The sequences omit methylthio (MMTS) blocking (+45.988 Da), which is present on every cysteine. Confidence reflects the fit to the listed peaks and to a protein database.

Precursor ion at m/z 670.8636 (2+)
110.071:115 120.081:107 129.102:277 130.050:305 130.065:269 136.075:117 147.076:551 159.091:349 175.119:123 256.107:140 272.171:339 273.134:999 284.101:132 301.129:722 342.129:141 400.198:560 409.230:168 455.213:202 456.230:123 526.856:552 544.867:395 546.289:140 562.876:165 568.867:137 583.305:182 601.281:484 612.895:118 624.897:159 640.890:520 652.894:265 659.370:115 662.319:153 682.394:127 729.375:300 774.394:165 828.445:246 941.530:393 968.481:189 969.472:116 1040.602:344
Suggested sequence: NWVIVKPDEIQ
Probability: 99%
Mods: none | Precursor mass error: -0.7 ppm | Explained intensity: 52% | Neutral mass: 1339.713 Da
Fragment ions:
* 147.08 = y1+
* 601.28 = y5+
* 729.38 = y6+
* 828.45 = y7+
* 941.53 = y8+
* 1040.60 = y9+
* 301.13 = b2+
* 400.20 = b3+
* 130.05 = y1-NH3+
* 284.10 = b2-NH3+
* 273.13 = a2+
* 342.13 = internal-PDE
* 455.21 = internal-PDEI
* 159.09 = immonium W

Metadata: Protease: trypsin. Fragmentation by HCD; spectra measured on Orbitrap Exploris 480.